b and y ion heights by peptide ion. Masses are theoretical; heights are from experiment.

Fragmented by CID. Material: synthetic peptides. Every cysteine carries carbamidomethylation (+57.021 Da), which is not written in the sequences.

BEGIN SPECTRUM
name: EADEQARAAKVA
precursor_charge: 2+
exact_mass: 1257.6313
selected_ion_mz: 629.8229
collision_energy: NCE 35
m/z              интенсивность    отнесение
==================================================
317.2183         0.03             y3
400.6803         0.01             b7 2+
407.7483         0.02             y8 2+
445.1565         0.01             b4
459.2926         0.02             y5
471.7174         0.02             b9 2+
472.2696         0.11             y9 2+
529.7831         0.05             y10 2+
535.7649         0.12             b10 2+
565.3016         0.07             y11 2+
573.2151         0.03             b5
585.2991         1.00             b11 2+
615.3937         0.03             y6
686.4308         0.05             y7
800.3533         0.03             b7
814.4894         0.04             y8
871.3904         0.04             b8
942.4276         0.27             b9
943.5320         0.12             y9
1070.5225        0.08             b10
END SPECTRUM

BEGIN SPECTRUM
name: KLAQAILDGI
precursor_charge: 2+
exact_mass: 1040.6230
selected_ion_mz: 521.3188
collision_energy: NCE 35
m/z              интенсивность    отнесение
==================================================
189.1234         0.10             y2
242.1863         0.05             b2
304.1503         0.12             y3
313.2234         0.07             b3
369.7473         0.03             b7 2+
417.2344         0.33             y4
427.2607         0.12             b8 2+
441.2820         0.25             b4
455.7715         0.58             b9 2+
512.3191         1.00             b5
530.3184         0.08             y5
601.3555         0.10             y6
625.4032         0.54             b6
729.4141         0.08             y7
738.4872         0.38             b7
800.4512         0.06             y8
853.5142         0.25             b8
910.5356         0.20             b9
913.5353         0.03             y9
END SPECTRUM

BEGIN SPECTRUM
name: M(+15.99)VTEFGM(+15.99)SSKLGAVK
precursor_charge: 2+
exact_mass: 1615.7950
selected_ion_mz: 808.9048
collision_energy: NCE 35
m/z              интенсивность    отнесение
==================================================
246.1812         0.04             y2
247.1111         0.08             b2
317.2183         0.05             y3
348.1588         0.07             b3
374.2398         0.18             y4
395.2451         0.05             y8 2+
468.7628         0.04             y9 2+
477.2014         0.11             b4
487.3239         0.18             y5
497.2735         0.03             y10 2+
565.7465         0.01             b10 2+
570.8077         0.15             y11 2+
615.4188         0.11             y6
622.2885         0.03             b11 2+
624.2698         0.10             b5
635.3290         0.08             y12 2+
650.7993         0.04             b12 2+
681.2913         0.06             b6
686.3178         1.00             b13 2+
702.4509         0.16             y7
735.8520         0.16             b14 2+
789.4828         0.27             y8
828.3267         0.05             b7
915.3586         0.03             b8
936.5182         0.15             y9
993.5397         0.75             y10
1002.3907        0.05             b9
1130.4857        0.08             b10
1140.6082        0.70             y11
1243.5697        0.17             b11
1269.6508        0.23             y12
1300.5912        0.04             b12
1370.6985        0.30             y13
1371.6283        0.26             b13
1469.7668        0.02             y14
1470.6967        0.16             b14
END SPECTRUM

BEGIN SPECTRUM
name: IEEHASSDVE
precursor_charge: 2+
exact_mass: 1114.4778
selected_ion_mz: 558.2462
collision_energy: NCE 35
m/z              интенсивность    отнесение
==================================================
243.1339         0.05             b2
247.1288         0.08             y2
372.1765         0.02             b3
435.1854         0.15             b8 2+
437.1829         0.02             y8 2+
449.1878         0.08             y4
484.7196         0.47             b9 2+
501.7042         0.12             y9 2+
509.2354         0.14             b4
536.2198         0.18             y5
580.2725         0.07             b5
607.2570         0.04             y6
667.3046         0.08             b6
744.3159         0.05             y7
754.3366         0.06             b7
869.3635         0.39             b8
873.3585         0.10             y8
968.4319         1.00             b9
1002.4011        0.01             y9
END SPECTRUM

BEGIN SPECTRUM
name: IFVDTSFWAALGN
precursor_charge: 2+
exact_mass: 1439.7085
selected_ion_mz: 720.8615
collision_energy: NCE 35
m/z              интенсивность    отнесение
==================================================
261.1598         0.26             b2
303.1663         0.05             y3
360.2282         0.16             b3
374.2034         0.21             y4
445.2405         0.47             y5
475.2551         0.11             b4
576.3028         0.47             b5
631.3198         0.84             y6
663.3348         1.00             b6
778.3882         0.26             y7
810.4033         0.58             b7
865.4203         0.26             y8
966.4680         0.11             y9
996.4825         0.68             b8
1067.5197        0.37             b9
1081.4949        0.21             y10
1180.5634        0.79             y11
END SPECTRUM

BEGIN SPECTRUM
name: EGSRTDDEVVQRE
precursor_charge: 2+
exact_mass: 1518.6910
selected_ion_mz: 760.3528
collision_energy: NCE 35
m/z              интенсивность    отнесение
==================================================
304.1616         0.02             y2
381.1566         0.02             b7 2+
430.2045         0.02             b4
432.2201         0.03             y3
495.2303         0.01             y8 2+
531.2521         0.08             b5
623.8047         0.01             y10 2+
630.3569         0.34             y5
646.2791         0.48             b6
667.3207         0.03             y11 2+
686.8262         0.36             b12 2+
695.8315         1.00             y12 2+
874.4265         0.46             y7
890.3486         0.13             b8
989.4534         0.15             y8
1088.4855        0.12             b10
1090.5011        0.06             y9
1216.5441        0.06             b11
END SPECTRUM

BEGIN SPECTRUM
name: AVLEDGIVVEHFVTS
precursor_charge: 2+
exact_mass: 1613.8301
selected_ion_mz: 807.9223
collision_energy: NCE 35
m/z              интенсивность    отнесение
==================================================
284.1969         0.01             b3
413.2395         0.03             b4
453.2344         0.02             y4
528.2664         0.06             b5
581.8088         0.21             b11 2+
585.2878         0.04             b6
590.2933         0.08             y5
655.3430         0.27             b12 2+
666.3275         0.02             y12 2+
698.3719         0.22             b7
704.8772         0.64             b13 2+
719.3359         0.13             y6
722.8696         0.07             y13 2+
755.4010         1.00             b14 2+
797.4404         0.11             b8
818.4043         0.15             y7
896.5088         0.12             b9
917.4727         0.27             y8
1025.5514        0.07             b10
1030.5568        0.02             y9
1087.5782        0.09             y10
1162.6102        0.10             b11
1202.6052        0.05             y11
1309.6787        0.17             b12
1331.6478        0.04             y12
1408.7471        0.83             b13
1444.7318        0.02             y13
END SPECTRUM

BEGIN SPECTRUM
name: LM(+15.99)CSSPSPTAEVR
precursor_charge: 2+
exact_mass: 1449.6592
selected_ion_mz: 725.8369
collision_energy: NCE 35
m/z              интенсивность    отнесение
==================================================
261.1267         0.10             b2
274.1874         0.06             y2
403.2299         0.07             y3
421.1574         0.08             b3
474.2671         0.03             y4
508.1894         0.04             b4
575.3148         0.01             y5
595.2214         0.22             b5
669.2949         0.07             y12 2+
672.3675         0.25             y6
759.3995         0.04             y7
779.3062         0.07             b7
856.4523         1.00             y8
943.4843         0.24             y9
977.4067         0.02             b9
1030.5164        0.19             y10
1048.4438        0.05             b10
1177.4863        0.07             b11
1190.5470        0.46             y11
1276.5548        0.07             b12
END SPECTRUM

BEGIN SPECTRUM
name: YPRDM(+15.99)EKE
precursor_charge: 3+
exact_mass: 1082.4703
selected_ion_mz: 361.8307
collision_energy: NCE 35
m/z              интенсивность    отнесение
==================================================
266.6294         0.02             b4 2+
405.1980         0.02             y3
412.1844         0.09             y6 2+
460.7108         1.00             y7 2+
468.7158         0.02             b7 2+
END SPECTRUM

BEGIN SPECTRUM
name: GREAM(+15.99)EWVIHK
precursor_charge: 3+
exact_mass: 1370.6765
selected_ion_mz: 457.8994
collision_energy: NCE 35
m/z              интенсивность    отнесение
==================================================
147.1128         0.10             y1
214.1299         0.03             b2
248.6657         0.26             y4 2+
281.1261         0.13             b5 2+
284.1717         0.19             y2
341.7054         0.39             y5 2+
343.1725         0.16             b3
345.6474         0.10             b6 2+
397.2558         0.81             y3
406.2267         0.19             y6 2+
414.2096         0.16             b4
438.6871         0.32             b7 2+
488.2213         0.16             b8 2+
496.3242         1.00             y4
515.2629         0.03             y8 2+
544.7633         0.03             b9 2+
561.2449         0.23             b5
613.2928         0.55             b10 2+
682.4035         0.42             y5
690.2875         0.65             b6
811.4461         0.16             y6
876.3669         0.13             b7
975.4353         0.06             b8
1088.5193        0.10             b9
END SPECTRUM

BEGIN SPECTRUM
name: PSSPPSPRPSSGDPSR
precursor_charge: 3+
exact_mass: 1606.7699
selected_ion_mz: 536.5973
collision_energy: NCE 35
m/z              интенсивность    отнесение
==================================================
185.0921         0.06             b2
272.1241         0.08             b3
359.2037         0.52             y3
528.2651         0.08             y10 2+
571.7811         0.19             y11 2+
620.3074         0.58             y12 2+
625.2940         0.72             b13 2+
668.8339         1.00             y13 2+
712.3499         1.00             y14 2+
755.8658         0.45             y15 2+
END SPECTRUM